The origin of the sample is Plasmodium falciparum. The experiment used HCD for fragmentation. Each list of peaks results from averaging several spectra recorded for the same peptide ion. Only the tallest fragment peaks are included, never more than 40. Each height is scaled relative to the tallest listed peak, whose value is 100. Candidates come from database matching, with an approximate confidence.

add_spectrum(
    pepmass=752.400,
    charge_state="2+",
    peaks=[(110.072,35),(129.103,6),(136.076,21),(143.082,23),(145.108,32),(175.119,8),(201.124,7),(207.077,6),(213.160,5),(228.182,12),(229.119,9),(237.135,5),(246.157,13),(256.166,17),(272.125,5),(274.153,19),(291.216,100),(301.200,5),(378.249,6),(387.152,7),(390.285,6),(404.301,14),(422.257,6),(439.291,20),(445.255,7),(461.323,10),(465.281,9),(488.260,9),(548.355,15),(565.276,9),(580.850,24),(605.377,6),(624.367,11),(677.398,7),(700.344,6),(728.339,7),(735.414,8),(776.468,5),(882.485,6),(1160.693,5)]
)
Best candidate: (itraq4)-EFSGYVESGLK(itraq4) (high)
Modifications: an iTRAQ 4-plex tag on the N-terminus and an iTRAQ 4-plex tag on K11
Molecular formula: C63[13C]6H106N14[15N]2O21
Explained intensity: 52%
Backbone bonds with an ion: 8 of 10
Order not shown by the fragments: F2-G4
Peak labels:
mz,ion
136.076,imm Y
145.108,whole tag
201.124,VE-28 internal
229.119,VE internal
246.157,a1
274.153,b1
291.216,y1
404.301,y2
461.323,y3
548.355,y4
565.276,b4
677.398,y5
700.344,a5
728.339,b5
776.468,y6